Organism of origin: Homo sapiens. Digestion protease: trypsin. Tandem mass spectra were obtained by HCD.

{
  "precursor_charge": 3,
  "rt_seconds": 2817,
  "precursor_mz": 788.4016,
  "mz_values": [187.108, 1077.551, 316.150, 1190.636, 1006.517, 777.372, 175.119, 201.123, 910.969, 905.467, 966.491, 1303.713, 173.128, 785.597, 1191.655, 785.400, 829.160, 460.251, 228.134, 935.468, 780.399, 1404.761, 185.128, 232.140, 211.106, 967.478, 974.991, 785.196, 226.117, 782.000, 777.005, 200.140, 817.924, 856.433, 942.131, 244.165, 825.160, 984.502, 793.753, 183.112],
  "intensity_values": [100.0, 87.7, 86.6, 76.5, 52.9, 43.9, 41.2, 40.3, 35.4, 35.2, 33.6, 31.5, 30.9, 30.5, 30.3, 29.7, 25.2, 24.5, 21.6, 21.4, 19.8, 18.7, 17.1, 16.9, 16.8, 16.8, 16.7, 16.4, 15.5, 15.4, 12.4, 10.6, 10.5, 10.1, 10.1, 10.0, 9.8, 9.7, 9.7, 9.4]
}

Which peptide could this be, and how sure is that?
1. SVEVQGETETIIATKTTDVEGR - 99%

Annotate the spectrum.
y(1)	175.119
internal-IA	185.128
b(2)	187.108
internal-VQ-CO	200.140
internal-VQ	228.134
y(2)	232.140
b(3)	316.150
y(4)	460.251
y(7)	777.372
b(15)-NH3^2	785.400
y(15)^2	817.924
y(8)	905.467
y(17)^2	910.969
y(18)^2	974.991
y(9)	1006.517
y(10)	1077.551
y(11)	1190.636
y(12)	1303.713
y(13)	1404.761

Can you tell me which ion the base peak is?
m/z 187.108 represents b(2), namely the first 2 residues (SV), charge 1+.

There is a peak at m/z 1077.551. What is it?
Assignment for m/z 1077.551: y(10), i.e. the last 10 residues (ATKTTDVEGR), charge 1+.

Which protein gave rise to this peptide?
General vesicular transport factor p115 (USO1, O60763), residues 828 to 849.